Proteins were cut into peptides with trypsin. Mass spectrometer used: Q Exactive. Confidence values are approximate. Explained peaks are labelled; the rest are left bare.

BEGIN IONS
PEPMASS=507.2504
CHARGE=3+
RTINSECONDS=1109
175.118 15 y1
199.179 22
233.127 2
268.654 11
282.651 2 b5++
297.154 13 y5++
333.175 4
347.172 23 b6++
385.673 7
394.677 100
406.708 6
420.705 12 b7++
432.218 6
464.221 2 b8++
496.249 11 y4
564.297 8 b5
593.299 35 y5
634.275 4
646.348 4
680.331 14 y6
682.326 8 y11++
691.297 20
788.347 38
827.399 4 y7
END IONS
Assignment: GVNRHEFSPYTGR, probability 0.99
Elemental formula: C66H98N22O20
Monoisotopic mass: 1518.7328 Da
Backbone bonds with an ion: 7 of 12
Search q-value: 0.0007
Measured neutral mass: 1518.729 Da